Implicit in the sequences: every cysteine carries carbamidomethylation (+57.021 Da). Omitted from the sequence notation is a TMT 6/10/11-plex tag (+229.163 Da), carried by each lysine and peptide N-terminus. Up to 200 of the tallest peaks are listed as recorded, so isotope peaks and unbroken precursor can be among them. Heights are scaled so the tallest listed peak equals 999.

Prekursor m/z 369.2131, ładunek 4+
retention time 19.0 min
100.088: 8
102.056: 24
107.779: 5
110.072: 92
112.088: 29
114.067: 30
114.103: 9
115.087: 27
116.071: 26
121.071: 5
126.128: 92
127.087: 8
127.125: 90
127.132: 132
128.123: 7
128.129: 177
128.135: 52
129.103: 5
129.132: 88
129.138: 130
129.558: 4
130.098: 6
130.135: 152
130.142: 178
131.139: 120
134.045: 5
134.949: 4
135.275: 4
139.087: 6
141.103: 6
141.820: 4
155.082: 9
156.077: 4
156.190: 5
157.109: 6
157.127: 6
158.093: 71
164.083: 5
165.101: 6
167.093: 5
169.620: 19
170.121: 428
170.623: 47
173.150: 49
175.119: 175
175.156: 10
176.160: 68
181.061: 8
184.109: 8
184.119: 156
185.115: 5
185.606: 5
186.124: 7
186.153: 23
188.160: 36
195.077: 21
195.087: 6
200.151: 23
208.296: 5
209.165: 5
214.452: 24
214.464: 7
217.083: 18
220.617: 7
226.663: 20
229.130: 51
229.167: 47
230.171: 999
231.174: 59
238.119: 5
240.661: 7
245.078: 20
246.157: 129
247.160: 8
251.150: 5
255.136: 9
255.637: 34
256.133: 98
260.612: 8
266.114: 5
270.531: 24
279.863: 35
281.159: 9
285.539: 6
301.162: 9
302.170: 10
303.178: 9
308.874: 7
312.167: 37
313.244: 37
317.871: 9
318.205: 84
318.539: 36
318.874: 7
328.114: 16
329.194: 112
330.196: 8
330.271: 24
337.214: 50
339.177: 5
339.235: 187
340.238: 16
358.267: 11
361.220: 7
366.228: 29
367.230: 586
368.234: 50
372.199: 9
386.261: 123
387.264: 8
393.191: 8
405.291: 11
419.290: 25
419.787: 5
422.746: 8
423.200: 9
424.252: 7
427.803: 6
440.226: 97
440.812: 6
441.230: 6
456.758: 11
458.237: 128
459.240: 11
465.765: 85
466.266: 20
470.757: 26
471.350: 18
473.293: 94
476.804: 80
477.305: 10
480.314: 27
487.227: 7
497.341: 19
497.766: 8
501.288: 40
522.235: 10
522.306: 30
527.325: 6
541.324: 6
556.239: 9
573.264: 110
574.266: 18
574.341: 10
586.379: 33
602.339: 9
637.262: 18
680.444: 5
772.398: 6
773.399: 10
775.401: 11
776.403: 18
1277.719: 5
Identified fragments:
  102.056 E immonium
  110.072 H immonium
  112.088 R-NH3 immonium
  126.128 reporter ion
  127.125 reporter ion
  127.132 reporter ion
  128.123 reporter ion
  128.129 reporter ion
  128.135 reporter ion
  129.132 reporter ion
  129.138 reporter ion
  130.135 reporter ion
  130.142 reporter ion
  131.139 reporter ion
  157.109 y1-H2O
  158.093 y1-NH3
  175.119 y1
  184.119 b1++
  229.130 y2-NH3
  230.171 cleaved tag
  231.174 cleaved tag iso1
  240.661 b2++
  246.157 y2
  247.160 y2 iso1
  279.863 b3+++
  318.205 b4+++
  318.539 b4+++ iso1
  318.874 b4+++ iso2
  329.194 y3-CH4SO
  330.196 y3-CH4SO iso1
  339.235 a1
  340.238 a1 iso1
  361.220 b5+++
  367.230 b1
  368.234 b1 iso1
  393.191 y3
  419.290 b3++
  458.237 y4-CH4SO
  459.240 y4-CH4SO iso1
  465.765 y6-CH4SO++
  466.266 y6-CH4SO++ iso1
  476.804 b4++
  477.305 b4++ iso1
  480.314 b2
  497.766 y6++
  522.235 y4
  541.324 b5++
  573.264 y5-CH4SO
  574.266 y5-CH4SO iso1
  586.379 int. LKD
  602.339 int. KDE
  637.262 y5
Interpretation: HLKDEM[Oxidation]AR
Estimated probability: 99%
PTMs: oxidation on M6
Molecular formula: C57[13C]8H110N16[15N]2O18S
Theoretical neutral mass: 1472.8175 Da
Mass error: +3.9 ppm
Cleavages seen: 7 of 7
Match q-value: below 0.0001
Protein's organism: Mus musculus
Measured neutral mass: 1472.823 Da

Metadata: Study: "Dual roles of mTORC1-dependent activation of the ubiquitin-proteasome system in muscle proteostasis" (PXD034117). Sample from Mus musculus. Conditions of this sample: material: skeletal muscle. Protein digestion was performed with trypsin. Which instrument? Q Exactive HF.